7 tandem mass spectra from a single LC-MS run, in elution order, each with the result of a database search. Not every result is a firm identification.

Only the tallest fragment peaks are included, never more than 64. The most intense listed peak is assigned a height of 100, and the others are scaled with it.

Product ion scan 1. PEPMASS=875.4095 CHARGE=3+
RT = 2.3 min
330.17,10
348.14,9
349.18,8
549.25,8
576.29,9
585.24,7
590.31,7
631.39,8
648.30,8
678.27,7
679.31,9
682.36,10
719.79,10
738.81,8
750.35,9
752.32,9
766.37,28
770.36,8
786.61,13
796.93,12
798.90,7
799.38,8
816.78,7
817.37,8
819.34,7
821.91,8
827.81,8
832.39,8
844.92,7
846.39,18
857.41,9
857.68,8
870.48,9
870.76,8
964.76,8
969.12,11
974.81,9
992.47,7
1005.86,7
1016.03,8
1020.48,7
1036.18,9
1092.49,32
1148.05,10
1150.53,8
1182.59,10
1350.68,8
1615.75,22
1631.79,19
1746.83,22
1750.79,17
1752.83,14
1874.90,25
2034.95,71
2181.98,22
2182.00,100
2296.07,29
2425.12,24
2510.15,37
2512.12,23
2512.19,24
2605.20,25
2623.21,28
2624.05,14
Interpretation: LSELFC[Carbamidomethyl]QNVFSEETMREYLTK - 90%
Bond coverage: 6 of 20
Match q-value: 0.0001
Measured neutral mass: 2623.207 Da
Residues whose order the peaks leave open: L1-E3, V9-K21
Peak identities: 2034.95 is y16 | 1874.90 is y15 | 1746.83 is y14 | 1615.75 is y13-NH3 | 2181.98 is y17 | 330.17 is b3 | 1148.05 is y18^2 | 750.35 is b6 | 549.25 is LFC[Carbamidomethyl]Q internal | 590.31 is b5 | 992.47 is b8

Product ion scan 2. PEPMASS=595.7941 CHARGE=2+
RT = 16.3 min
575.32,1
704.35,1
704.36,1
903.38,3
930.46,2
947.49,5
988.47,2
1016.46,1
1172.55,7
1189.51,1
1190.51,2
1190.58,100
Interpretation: NESREESAIR - 90%
Bond coverage: 5 of 9
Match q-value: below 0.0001
Measured neutral mass: 1189.574 Da
Residues whose order the peaks leave open: N1-E2, S3-R4, E6-A8
Peak identities: 1190.58 is parent | 947.49 is y8 | 903.38 is b8 | 930.46 is y8-NH3 | 988.47 is a9 | 1016.46 is b9 | 704.35 is y6 | 575.32 is y5

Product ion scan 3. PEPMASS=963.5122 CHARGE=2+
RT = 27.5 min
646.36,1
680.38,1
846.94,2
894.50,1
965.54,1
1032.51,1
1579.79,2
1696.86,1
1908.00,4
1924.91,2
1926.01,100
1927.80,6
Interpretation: TKELAHTIANNSPMAISK - 90%
Bond coverage: 7 of 17
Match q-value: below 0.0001
Measured neutral mass: 1925.010 Da
Residues whose order the peaks leave open: T1-K2, E3-H6, T7-I8, N10-S12, P13-A15, S17-K18
Peak identities: 1926.01 is parent | 1579.79 is b15 | 846.94 is b16^2 | 680.38 is b6 | 1032.51 is y10 | 1696.86 is y16 | 965.54 is b9 | 646.36 is y6 | 894.50 is b8

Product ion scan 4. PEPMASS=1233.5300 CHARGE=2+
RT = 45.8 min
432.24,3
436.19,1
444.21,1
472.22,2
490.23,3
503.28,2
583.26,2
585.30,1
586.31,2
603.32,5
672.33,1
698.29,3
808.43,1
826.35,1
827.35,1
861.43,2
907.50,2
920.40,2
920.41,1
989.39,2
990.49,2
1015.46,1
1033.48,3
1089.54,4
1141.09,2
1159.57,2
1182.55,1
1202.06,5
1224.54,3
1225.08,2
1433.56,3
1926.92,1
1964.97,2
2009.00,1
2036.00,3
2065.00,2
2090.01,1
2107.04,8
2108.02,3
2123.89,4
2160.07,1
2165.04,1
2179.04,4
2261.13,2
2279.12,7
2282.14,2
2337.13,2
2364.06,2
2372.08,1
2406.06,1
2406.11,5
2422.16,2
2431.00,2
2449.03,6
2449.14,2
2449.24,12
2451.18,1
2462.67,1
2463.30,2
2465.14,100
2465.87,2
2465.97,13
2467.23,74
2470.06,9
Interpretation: EGGVFISDDIGDNSAYQDFC[Carbamidomethyl]EK - 90%
Bond coverage: 10 of 21
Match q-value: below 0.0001
Measured neutral mass: 2465.045 Da
Residues whose order the peaks leave open: E1-V4, S7-D9, G11-A15, C20-K22
Peak identities: 603.32 is b6 | 2123.89 is y18 | 698.29 is y5 | 490.23 is b5 | 1433.56 is y12 | 1224.54 is parent-H2O^2 | 1033.48 is b10 | 472.22 is b5-H2O | 583.26 is y4 | 989.39 is y7 | 920.40 is b9 | 1015.46 is b10-H2O | 672.33 is b7-H2O | 436.19 is y3 | 826.35 is y6 | 585.30 is b6-H2O

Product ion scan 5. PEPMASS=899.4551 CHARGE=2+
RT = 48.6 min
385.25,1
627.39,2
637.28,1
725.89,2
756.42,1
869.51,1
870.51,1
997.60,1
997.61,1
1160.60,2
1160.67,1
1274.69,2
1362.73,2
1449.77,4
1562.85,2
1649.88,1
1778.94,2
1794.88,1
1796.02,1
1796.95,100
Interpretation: MYTELTEDTLQNIVK - 60%
Measured neutral mass: 1796.896 Da
Peak identities: 1160.60 is y10

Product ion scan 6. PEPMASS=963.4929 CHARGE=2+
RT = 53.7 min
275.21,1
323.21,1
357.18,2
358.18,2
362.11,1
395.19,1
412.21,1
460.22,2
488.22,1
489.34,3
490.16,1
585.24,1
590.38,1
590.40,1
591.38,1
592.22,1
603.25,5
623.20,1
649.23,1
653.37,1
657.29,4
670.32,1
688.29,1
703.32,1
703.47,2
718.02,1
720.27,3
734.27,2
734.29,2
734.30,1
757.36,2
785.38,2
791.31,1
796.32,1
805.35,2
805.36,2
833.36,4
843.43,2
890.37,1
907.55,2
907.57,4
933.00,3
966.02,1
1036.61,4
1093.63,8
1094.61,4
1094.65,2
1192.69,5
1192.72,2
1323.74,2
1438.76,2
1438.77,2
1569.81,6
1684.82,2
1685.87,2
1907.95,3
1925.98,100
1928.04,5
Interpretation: AGIDMDMVGEGFLTTLKK - 99%
Bond coverage: 12 of 17
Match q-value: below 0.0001
Measured neutral mass: 1924.971 Da
Residues whose order the peaks leave open: A1-I3, G11-F12, T15-L16
Peak identities: 1925.98 is parent | 1093.63 is y10 | 1569.81 is y14 | 603.25 is b6 | 1192.69 is y11 | 907.57 is y8 | 1036.61 is y9 | 833.36 is b8 | 489.34 is y4 | 1684.82 is y15 | 734.29 is b7 | 1323.74 is y12 | 357.18 is b4 | 805.36 is a8 | 460.22 is a5 | 703.47 is y6 | 1438.76 is y13 | 275.21 is y2 | 590.38 is y5 | 488.22 is b5 | 890.37 is b9 | 585.24 is b6-H2O | 653.37 is y12-H2O^2

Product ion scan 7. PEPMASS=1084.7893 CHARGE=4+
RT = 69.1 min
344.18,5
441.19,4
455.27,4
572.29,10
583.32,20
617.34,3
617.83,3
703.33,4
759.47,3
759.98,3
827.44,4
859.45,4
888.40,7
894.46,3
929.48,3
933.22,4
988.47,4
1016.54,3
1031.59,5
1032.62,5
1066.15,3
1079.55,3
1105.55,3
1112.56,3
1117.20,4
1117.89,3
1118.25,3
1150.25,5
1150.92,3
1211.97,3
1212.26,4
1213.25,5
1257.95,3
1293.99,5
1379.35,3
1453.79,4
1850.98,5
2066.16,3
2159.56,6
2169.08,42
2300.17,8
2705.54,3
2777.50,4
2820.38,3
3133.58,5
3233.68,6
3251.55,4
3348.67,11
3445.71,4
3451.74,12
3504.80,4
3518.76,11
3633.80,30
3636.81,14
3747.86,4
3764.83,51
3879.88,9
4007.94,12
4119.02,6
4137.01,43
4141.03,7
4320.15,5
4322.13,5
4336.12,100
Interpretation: TVEELMDAVDTWIEQPVRDQDKPFLM[Oxidation]PIEDVFSITGR - 90%
Bond coverage: 10 of 36
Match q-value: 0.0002
Measured neutral mass: 4335.128 Da
Residues whose order the peaks leave open: T1-V2, E3-L5, A8-V9, T11-Q15, P16-R18, D19-M26, P27-E29, D30-R37
Peak identities: 4336.12 is parent | 3764.83 is y32 | 3633.80 is y31 | 3518.76 is y30 | 3348.67 is y28 | 572.29 is b5 | 4119.02 is y35-NH3 | 3233.68 is y27 | 3747.86 is y32-NH3 | 441.19 is b4-H2O | 703.33 is b6 | 859.45 is y22^3 | 988.47 is b9 | 894.46 is y8 | 1112.56 is y19^2 | 617.34 is y11^2 | 1379.35 is y35^3

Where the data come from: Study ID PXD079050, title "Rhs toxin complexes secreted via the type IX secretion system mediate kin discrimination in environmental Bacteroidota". Sample source (organism): Chryseobacterium nematophagum. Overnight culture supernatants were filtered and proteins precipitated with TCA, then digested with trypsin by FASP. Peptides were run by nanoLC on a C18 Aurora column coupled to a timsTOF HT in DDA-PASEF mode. Sample details: material: culture supernatant (secreted proteins); time: overnight culture; extract: TCA precipitation. Proteins were subjected to digestion with trypsin. Spectra were acquired on timsTOF HT.